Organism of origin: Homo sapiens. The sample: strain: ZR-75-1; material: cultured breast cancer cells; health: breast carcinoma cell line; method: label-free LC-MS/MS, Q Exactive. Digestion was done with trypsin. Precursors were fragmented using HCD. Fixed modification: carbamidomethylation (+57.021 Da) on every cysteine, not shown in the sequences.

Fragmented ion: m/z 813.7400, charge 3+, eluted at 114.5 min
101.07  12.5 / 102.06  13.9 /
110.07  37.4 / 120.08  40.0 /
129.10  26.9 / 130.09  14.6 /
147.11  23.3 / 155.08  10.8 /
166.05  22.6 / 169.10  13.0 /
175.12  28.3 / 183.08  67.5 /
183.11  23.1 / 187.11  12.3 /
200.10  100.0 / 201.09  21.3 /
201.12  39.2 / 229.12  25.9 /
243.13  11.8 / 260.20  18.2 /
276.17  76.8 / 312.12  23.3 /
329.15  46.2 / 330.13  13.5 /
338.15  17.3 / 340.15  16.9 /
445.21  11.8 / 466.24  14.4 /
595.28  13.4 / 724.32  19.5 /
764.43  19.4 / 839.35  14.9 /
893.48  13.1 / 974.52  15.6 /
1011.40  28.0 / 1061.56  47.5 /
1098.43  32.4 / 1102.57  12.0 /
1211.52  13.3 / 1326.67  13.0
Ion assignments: 147.11 (y1) | 260.20 (y2) | 974.52 (y8) | 1102.57 (y9) | 1326.67 (y11) | 200.10 (b2) | 329.15 (b3) | 129.10 (y1-H2O) | 130.09 (y1-NH3) | 183.08 (b2-NH3) | 312.12 (b3-NH3) | 101.07 (immonium Q) | 102.06 (immonium E) | 110.07 (immonium H)
Rank 1: AQEVEAELLESHQEETNQLLK selected as M+1
Certainty: good, 90%
Monoisotopic mass: 2437.1973 Da; Bonds covered: 7 of 20; From protein: Golgin subfamily A member 4 (GOLGA4, Q13439); Residues: 2023-2043; Observed mass: 2438.198 Da (M+1 peak); Residues whose order the peaks leave open: A1-Q2, V4-E10, S11-H12, E14-L19